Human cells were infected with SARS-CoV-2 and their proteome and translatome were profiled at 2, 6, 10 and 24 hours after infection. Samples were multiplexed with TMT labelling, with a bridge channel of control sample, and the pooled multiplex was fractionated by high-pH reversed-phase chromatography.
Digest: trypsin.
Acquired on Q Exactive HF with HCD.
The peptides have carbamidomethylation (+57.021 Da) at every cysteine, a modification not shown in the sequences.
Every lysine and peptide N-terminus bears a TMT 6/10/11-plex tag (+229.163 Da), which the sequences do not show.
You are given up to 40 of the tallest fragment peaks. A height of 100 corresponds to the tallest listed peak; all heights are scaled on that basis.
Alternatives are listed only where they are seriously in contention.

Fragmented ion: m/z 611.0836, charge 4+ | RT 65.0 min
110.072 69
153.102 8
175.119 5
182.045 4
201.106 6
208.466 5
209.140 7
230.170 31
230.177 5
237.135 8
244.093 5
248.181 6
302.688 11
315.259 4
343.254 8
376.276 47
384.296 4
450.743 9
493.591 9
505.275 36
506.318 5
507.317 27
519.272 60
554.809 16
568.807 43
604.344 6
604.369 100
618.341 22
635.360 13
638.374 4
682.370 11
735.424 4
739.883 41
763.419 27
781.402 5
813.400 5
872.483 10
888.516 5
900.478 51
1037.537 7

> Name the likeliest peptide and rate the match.
LYEQHHVVQDM(+15.99)LVPMK, probability 0.99

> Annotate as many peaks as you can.
110.072: immonium H
209.140: internal HV-CO
230.170: cleaved tag
237.135: internal HV
244.093: internal QD
302.688: y3^2+
315.259: a1
343.254: b1
376.276: y1
450.743: b5^2+
493.591: b10^3+
506.318: b2
507.317: y2
519.272: b6^2+
568.807: b7^2+
604.369: y3
618.341: b8^2+
635.360: b3
682.370: b9^2+
735.424: a4
739.883: b10^2+
763.419: b4
813.400: b11^2+
872.483: a5
900.478: b5
1037.537: b6

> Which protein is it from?
Delta(24)-sterol reductase (DHCR24, Q15392), residues 377 to 392.

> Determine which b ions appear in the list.
b1, b2, b3, b4, b5, b6, b7, b8, b9, b10 and b11.

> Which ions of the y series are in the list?
y1, y2 and y3.

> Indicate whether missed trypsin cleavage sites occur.
No missed cleavages.